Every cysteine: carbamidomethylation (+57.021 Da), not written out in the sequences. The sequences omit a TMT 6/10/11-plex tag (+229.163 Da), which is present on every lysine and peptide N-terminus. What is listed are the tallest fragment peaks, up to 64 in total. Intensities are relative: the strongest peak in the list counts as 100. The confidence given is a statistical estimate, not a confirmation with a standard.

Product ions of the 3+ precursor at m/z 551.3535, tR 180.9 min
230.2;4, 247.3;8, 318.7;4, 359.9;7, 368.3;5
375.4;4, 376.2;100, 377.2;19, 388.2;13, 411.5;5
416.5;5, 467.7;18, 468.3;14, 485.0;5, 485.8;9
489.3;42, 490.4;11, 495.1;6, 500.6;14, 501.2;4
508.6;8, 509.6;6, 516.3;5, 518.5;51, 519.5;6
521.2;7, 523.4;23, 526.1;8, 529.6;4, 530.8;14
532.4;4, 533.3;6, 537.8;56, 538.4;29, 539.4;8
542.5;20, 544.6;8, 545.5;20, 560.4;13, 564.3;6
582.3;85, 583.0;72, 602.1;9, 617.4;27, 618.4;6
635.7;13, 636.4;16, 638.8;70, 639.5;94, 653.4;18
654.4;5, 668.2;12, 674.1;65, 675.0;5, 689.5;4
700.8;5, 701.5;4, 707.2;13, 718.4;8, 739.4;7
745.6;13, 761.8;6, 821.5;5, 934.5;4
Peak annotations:
y1 376.2
y2 489.3
y3 560.4
y4 617.4
y5 718.4
y6 2+ 416.5
y8 2+ 500.6
b5 653.4
b7 821.5
b8 934.5
b8 2+ 467.7
b9 2+ 518.5
b11 2+ 582.3
b12 2+ 638.8
y5-NH3 701.5
b10-H2O 2+ 537.8
precursor-H2O 3+ 545.5
y1 13C 377.2
y2 13C 490.4
y4 13C 618.4
b5 13C 654.4
Shortlist:
1. GIGPVPAITGALK [99%]
Modified residues: only the fixed ones; Precursor mass error: -3.1 ppm; Bonds covered: 7 of 12; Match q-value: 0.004; Protein match: 3-ketoacyl-CoA thiolase, mitochondrial (Acaa2, P13437); Position in protein: 293-305; Species: Rattus norvegicus

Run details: organism=Rattus norvegicus. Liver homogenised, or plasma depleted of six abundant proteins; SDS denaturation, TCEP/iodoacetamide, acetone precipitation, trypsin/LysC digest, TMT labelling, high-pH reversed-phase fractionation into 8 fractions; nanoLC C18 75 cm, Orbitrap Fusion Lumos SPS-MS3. Recorded for this sample: strain: Han Wistar (RjHan:WI); time: 12 weeks on diet; diet: CDAA and CSAA animals mixed in one TMT plex. The digest was prepared with trypsin. Acquisition details: instrument Orbitrap Fusion Lumos, fragmentation CID. Fragments were measured at unit resolution, so match them within 0.5 m/z.